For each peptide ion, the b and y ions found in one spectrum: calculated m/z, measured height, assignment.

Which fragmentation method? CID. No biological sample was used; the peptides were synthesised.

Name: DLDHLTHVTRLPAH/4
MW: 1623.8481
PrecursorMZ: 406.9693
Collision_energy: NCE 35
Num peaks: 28
156.077 30 y1
229.118 70 b2
241.106 300 b4++
265.161 10 y7+++
297.648 40 b5++
311.159 70 b8+++
344.145 60 b3
344.842 70 b9+++
348.172 50 b6++
382.224 50 y10+++
397.238 50 y7++
416.701 80 b7++
427.911 180 y11+++
437.251 10 y4
465.767 30 y8++
466.235 999 b8++
481.204 140 b4
490.600 60 b13+++
503.948 20 y13+++
516.291 70 y9++
516.759 270 b9++
572.833 180 y10++
593.352 50 y5
594.288 30 b5
694.399 80 y6
695.336 50 b6
793.468 10 y7
832.395 20 b7

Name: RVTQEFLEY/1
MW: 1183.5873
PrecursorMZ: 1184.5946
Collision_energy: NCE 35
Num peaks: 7
424.208 30 y3
485.283 40 b4
614.326 270 b5
700.319 10 y5
761.394 80 b6
874.478 160 b7
1003.521 999 b8

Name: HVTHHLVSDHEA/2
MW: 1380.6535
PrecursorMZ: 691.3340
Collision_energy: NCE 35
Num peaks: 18
237.135 90 b2
338.182 30 b3
356.156 130 y3
412.730 40 b7++
522.747 40 y9++
558.215 250 y5
582.289 310 b10++
612.300 310 b5
622.805 170 y11++
646.810 999 b11++
657.284 190 y6
725.384 80 b6
824.453 200 b7
907.427 130 y8
911.485 80 b8
1026.512 180 b9
1044.486 60 y9
1145.533 310 y10

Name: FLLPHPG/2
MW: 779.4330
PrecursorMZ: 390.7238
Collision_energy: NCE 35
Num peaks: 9
173.092 30 y2
261.160 659 b2
310.151 70 y3
374.244 220 b3
407.204 420 y4
471.297 10 b4
520.288 999 y5
608.355 30 b5
633.372 50 y6

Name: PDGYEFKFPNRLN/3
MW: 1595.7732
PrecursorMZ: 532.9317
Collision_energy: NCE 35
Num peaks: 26
213.087 90 b2
246.145 20 y2
270.108 50 b3
307.174 150 y5++
380.709 290 y6++
402.246 50 y3
419.193 80 b7++
433.172 90 b4
444.756 60 y7++
492.727 320 b8++
516.289 290 y4
518.290 340 y8++
562.214 170 b5
582.812 100 y9++
598.275 20 b10++
613.342 999 y5
664.343 100 y10++
676.325 60 b11++
692.854 859 y11++
709.283 190 b6
732.867 230 b12++
750.367 699 y12++
760.410 350 y6
837.378 240 b7
888.505 30 y7
984.446 30 b8

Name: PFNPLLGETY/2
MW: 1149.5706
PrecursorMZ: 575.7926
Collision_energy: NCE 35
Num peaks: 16
182.081 280 y1
245.128 50 b2
283.129 170 y2
359.171 180 b3
412.171 60 y3
456.224 50 b4
469.193 569 y4
569.308 80 b5
582.277 60 y5
682.392 999 b6
695.361 20 y6
739.414 80 b7
792.414 170 y7
868.456 180 b8
906.457 50 y8
969.504 330 b9